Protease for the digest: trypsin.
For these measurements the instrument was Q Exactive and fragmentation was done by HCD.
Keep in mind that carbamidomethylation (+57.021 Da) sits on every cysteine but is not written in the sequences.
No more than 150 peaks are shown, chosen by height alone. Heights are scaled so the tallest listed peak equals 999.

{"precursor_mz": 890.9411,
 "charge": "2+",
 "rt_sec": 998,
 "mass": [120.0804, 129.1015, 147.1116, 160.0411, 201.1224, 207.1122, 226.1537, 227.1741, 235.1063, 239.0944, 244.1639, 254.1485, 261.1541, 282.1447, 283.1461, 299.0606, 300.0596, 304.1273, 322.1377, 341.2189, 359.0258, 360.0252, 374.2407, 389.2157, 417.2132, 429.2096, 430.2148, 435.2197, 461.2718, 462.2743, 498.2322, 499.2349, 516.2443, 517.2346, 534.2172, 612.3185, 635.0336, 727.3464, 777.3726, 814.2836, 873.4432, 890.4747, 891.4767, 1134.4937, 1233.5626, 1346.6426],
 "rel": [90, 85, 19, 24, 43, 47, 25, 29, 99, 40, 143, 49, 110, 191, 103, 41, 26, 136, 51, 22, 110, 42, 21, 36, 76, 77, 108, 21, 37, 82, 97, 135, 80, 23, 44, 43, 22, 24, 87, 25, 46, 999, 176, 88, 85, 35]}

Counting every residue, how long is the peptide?
It contains 16 residues.

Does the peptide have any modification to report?
No reportable modification.

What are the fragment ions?
147.1116 y1 +K | 244.1639 y2 +P | 777.3726 y7 | 1134.4937 y10 +NEN | 1233.5626 y11 +V | 1346.6426 y12 +L | 235.1063 b2 +SF | 322.1377 b3 +S | 435.2197 b4 +I | 129.1015 y1-18 | 226.1537 y2-18 | 304.1273 b3-18 | 417.2132 b4-18 | 207.1122 a2 | 461.2718 int. FSIL | 534.2172 int. PASYD | 120.0804 imm. F

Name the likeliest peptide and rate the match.
SFSILVNENPASYDPK
How sure: very high, 99%

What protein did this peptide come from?
Cullin-5 (culE, Q54XF7, Dictyostelium discoideum), residues 362 to 377.